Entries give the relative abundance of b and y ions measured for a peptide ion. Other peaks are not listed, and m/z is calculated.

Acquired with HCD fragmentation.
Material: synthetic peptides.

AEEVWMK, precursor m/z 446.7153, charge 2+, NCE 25
mz=147.113 int=1000 (y_1)
mz=201.087 int=4500 (b_2)
mz=278.153 int=1600 (y_2)
mz=330.130 int=800 (b_3)
mz=429.198 int=500 (b_4)
mz=464.233 int=2400 (y_3)
mz=563.301 int=2200 (y_4)
mz=615.277 int=100 (b_5)
mz=692.344 int=10000 (y_5)
mz=821.386 int=1899 (y_6)

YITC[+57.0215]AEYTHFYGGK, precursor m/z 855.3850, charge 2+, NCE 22
mz=147.113 int=200 (y_1)
mz=204.134 int=300 (y_2)
mz=261.156 int=1300 (y_3)
mz=277.155 int=1600 (b_2)
mz=378.202 int=800 (b_3)
mz=424.219 int=1100 (y_4)
mz=538.233 int=300 (b_4)
mz=571.287 int=800 (y_5)
mz=609.270 int=600 (b_5)
mz=666.788 int=1300 (y_11(2+))
mz=708.346 int=1100 (y_6)
mz=717.311 int=10000 (y_12(2+))
mz=738.313 int=800 (b_6)
mz=773.853 int=1100 (y_13(2+))
mz=809.394 int=1000 (y_7)
mz=901.376 int=400 (b_7)
mz=972.457 int=1500 (y_8)
mz=1002.424 int=200 (b_8)
mz=1101.500 int=1801 (y_9)
mz=1139.483 int=600 (b_9)
mz=1172.537 int=1400 (y_10)
mz=1286.551 int=800 (b_10)
mz=1332.568 int=1000 (y_11)
mz=1433.615 int=2400 (y_12)
mz=1449.614 int=1000 (b_11)
mz=1563.657 int=500 (b_13)

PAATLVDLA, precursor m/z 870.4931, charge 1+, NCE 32
mz=169.097 int=3201 (b_2)
mz=240.134 int=8599 (b_3)
mz=341.182 int=8599 (b_4)
mz=417.234 int=300 (y_4)
mz=454.266 int=10000 (b_5)
mz=553.334 int=3501 (b_6)
mz=668.361 int=7402 (b_7)
mz=781.445 int=1100 (b_8)

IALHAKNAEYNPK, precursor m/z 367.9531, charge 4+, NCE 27
mz=147.113 int=2000 (y_1)
mz=185.128 int=1801 (b_2)
mz=244.166 int=6602 (y_2)
mz=358.208 int=800 (y_3)
mz=391.200 int=10000 (y_10(3+))
mz=409.216 int=600 (b_11(3+))
mz=428.895 int=2100 (y_11(3+))
mz=441.567 int=1100 (b_12(3+))
mz=452.574 int=8398 (y_12(3+))
mz=474.767 int=500 (b_9(2+))
mz=482.248 int=1100 (y_8(2+))
mz=517.767 int=3301 (y_9(2+))
mz=521.272 int=4399 (y_4)
mz=556.298 int=400 (b_10(2+))
mz=586.296 int=7700 (y_10(2+))
mz=650.314 int=1700 (y_5)
mz=721.352 int=1500 (y_6)
mz=835.394 int=1801 (y_7)
mz=963.489 int=700 (y_8)
mz=1034.526 int=600 (y_9)

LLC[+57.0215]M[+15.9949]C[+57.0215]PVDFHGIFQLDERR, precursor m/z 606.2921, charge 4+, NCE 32
mz=166.114 int=900 (y_2(2+))
mz=175.119 int=1100 (y_1)
mz=227.175 int=2000 (b_2)
mz=230.635 int=3501 (y_3(2+))
mz=331.220 int=500 (y_2)
mz=387.206 int=1000 (b_3)
mz=424.227 int=1500 (y_10(3+))
mz=460.263 int=800 (y_3)
mz=473.249 int=2100 (y_11(3+))
mz=482.254 int=500 (y_7(2+))
mz=511.592 int=400 (y_12(3+))
mz=534.241 int=500 (b_4)
mz=538.796 int=300 (y_8(2+))
mz=544.615 int=500 (y_13(3+))
mz=567.307 int=4600 (y_9(2+))
mz=576.965 int=3401 (y_14(3+))
mz=630.309 int=2200 (y_15(3+))
mz=635.836 int=2200 (y_10(2+))
mz=679.321 int=700 (y_16(3+))
mz=694.272 int=400 (b_5)
mz=709.370 int=3899 (y_11(2+))
mz=732.664 int=2100 (y_17(3+))
mz=766.884 int=3799 (y_12(2+))
mz=770.359 int=200 (y_18(3+))
mz=816.432 int=1600 (y_6)
mz=864.944 int=10000 (y_14(2+))
mz=944.960 int=3999 (y_15(2+))
mz=1018.477 int=300 (y_16(2+))

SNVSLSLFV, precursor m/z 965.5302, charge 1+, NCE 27
mz=202.082 int=3286 (b_2)
mz=301.151 int=5713 (b_3)
mz=388.183 int=5430 (b_4)
mz=501.267 int=10000 (b_5)
mz=588.299 int=8569 (b_6)
mz=701.383 int=8428 (b_7)
mz=848.451 int=7285 (b_8)

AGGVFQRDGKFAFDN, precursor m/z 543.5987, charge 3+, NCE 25
mz=129.066 int=2600 (b_2)
mz=133.061 int=3000 (y_1)
mz=186.087 int=1300 (b_3)
mz=248.088 int=900 (y_2)
mz=285.156 int=1400 (b_4)
mz=395.156 int=300 (y_3)
mz=432.224 int=200 (b_5)
mz=466.193 int=200 (y_4)
mz=535.257 int=600 (y_9(2+))
mz=582.301 int=400 (b_11(2+))
mz=599.286 int=1200 (y_10(2+))
mz=613.262 int=100 (y_5)
mz=617.820 int=600 (b_12(2+))
mz=672.820 int=10000 (y_11(2+))
mz=691.354 int=800 (b_13(2+))
mz=722.354 int=1200 (y_12(2+))
mz=748.868 int=4299 (b_14(2+))
mz=750.865 int=7002 (y_13(2+))
mz=779.376 int=8198 (y_14(2+))
mz=798.378 int=200 (y_7)

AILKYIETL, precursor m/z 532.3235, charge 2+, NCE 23
mz=132.102 int=5400 (y_1)
mz=185.128 int=4900 (b_2)
mz=233.150 int=8301 (y_2)
mz=298.213 int=800 (b_3)
mz=362.192 int=900 (y_3)
mz=416.252 int=800 (b_7(2+))
mz=426.307 int=400 (b_4)
mz=440.263 int=500 (y_7(2+))
mz=466.776 int=1500 (b_8(2+))
mz=475.276 int=100 (y_4)
mz=496.805 int=300 (y_8(2+))
mz=589.371 int=900 (b_5)
mz=638.340 int=400 (y_5)
mz=702.455 int=3000 (b_6)
mz=766.435 int=2000 (y_6)
mz=831.497 int=10000 (b_7)
mz=879.519 int=9702 (y_7)
mz=932.545 int=6602 (b_8)
mz=992.603 int=100 (y_8)